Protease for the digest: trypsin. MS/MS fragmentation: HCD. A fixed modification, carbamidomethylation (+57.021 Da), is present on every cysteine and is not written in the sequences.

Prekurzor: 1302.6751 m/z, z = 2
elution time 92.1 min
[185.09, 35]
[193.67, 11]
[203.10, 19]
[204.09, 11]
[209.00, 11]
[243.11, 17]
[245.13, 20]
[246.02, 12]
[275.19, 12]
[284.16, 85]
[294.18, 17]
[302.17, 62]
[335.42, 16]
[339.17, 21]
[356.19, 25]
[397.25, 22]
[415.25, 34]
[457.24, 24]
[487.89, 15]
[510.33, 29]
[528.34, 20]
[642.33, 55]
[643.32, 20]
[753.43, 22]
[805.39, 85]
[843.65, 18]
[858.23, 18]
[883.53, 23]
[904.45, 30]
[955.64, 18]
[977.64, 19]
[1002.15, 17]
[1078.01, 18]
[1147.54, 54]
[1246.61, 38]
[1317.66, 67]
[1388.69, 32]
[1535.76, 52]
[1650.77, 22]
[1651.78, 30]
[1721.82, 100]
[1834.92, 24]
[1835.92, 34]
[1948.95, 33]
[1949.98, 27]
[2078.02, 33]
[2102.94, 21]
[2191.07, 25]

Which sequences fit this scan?
TTVLLQNIADFAAVNEVYGQYFK
How sure: 99%

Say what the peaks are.
b2-H2O	185.09
b2	203.10
internal QN	243.11
b3-H2O	284.16
y2	294.18
b3	302.17
internal LQN	356.19
b4-H2O	397.25
b4	415.25
y3	457.24
b5-H2O	510.33
b5	528.34
y5	642.33
y6	805.39
b8	883.53
y7	904.45
y9	1147.54
y10	1246.61
y11	1317.66
y12	1388.69
y13	1535.76
y14	1650.77
y14 iso1	1651.78
y15	1721.82
y16	1834.92
y16 iso1	1835.92
y17	1948.95